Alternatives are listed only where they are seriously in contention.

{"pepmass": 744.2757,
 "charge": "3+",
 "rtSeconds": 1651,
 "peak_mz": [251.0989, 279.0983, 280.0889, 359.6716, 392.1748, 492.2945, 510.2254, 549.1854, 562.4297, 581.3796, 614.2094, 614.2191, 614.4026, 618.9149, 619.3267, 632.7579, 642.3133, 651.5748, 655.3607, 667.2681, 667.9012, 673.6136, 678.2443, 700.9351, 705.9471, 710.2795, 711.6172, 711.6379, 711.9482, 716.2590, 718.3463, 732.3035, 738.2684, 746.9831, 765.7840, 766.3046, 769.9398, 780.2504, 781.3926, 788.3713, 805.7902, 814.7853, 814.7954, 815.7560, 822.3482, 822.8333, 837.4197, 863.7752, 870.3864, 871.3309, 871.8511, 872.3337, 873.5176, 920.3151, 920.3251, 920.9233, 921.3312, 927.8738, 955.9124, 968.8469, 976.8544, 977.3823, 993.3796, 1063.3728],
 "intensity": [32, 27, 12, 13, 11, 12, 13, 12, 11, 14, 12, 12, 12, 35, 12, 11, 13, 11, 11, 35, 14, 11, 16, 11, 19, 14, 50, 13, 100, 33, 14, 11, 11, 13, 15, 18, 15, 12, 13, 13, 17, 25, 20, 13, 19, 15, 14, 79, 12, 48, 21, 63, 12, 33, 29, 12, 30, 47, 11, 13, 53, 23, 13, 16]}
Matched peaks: 718.3463 y6; 359.6716 y6^2+; 510.2254 y9^2+; 863.7752 y14^2+; 920.3151 y15^2+; 976.8544 y16^2+; 651.5748 y16^3+; 279.0983 b2; 392.1748 b3; 814.7853 y14-H3PO4^2+; 871.3309 y15-H3PO4^2+; 927.8738 y16-H3PO4^2+; 251.0989 a2; 711.6172 precursor-H3PO4^3+; 738.2684 precursor-H2O^3+; 711.9482 precursor-H3PO4^3+ iso1
Top hit: DYLLS(+79.97)ES(+79.97)EDEGDNDGERK
Match confidence: 0.90
Next best: n/a
Modified residues: phosphorylation on S5 and phosphorylation on S7; Chemical formula: C83H129N23O45P2; Bond coverage: 5 of 17; Protein: U3 small nucleolar RNA-associated protein 14 homolog A (UTP14A, Q9BVJ6); Position in protein: 25-42; Taxon: Homo sapiens; Neutral mass: 2229.805 Da

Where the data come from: Organism(s): Homo sapiens. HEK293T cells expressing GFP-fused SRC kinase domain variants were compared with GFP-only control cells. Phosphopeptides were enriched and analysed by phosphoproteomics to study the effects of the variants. Sample details: strain: HEK293T; material: cell lysate; extract: TiO2 phosphopeptide enrichment. Digestion of the proteins employed trypsin.